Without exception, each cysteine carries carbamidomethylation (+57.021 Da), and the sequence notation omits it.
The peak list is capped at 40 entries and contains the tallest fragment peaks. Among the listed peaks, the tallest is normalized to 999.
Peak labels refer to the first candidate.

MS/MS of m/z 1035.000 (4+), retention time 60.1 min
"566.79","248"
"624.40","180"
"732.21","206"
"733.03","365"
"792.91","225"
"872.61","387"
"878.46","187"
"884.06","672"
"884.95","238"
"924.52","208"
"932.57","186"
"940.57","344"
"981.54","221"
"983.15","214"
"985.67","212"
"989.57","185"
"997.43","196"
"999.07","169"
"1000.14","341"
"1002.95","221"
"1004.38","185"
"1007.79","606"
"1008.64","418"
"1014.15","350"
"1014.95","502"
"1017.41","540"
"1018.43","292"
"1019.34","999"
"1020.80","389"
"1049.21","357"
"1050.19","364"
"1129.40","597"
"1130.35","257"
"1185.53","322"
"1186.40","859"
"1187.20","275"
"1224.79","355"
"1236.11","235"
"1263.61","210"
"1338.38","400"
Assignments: 566.79: b_11^2+, 624.40: b_12^2+ or y_5-H2O, 732.21: b_14^2+, 884.06: b_17^2+, 924.52: b_9, 940.57: b_18^2+, 997.43: y_8, 1020.80: b_19^2+, 1049.21: y_18^2+, 1129.40: y_19^2+, 1185.53: y_20^2+, 1263.61: y_22^2+
Assignment: RPPDAGGCLHADTDM[+15.9949]GVLCPTGCTLQQTLLNQERPIK at M+1 (confidence 90%)
Modifications: oxidation on M15 | Explained intensity: 29% | Backbone bonds with an ion: 8 of 36 | Precursor neutral mass: 4135.971 Da (M+1 peak) | Residues the ladder does not order: R1-L9, H10-A11, D12-D14, G16-V17, P20-L29, L30-K37

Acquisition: The enzyme used for digestion was trypsin. The fragmentation method was CID. Expect fragment mass errors of up to 0.5 m/z.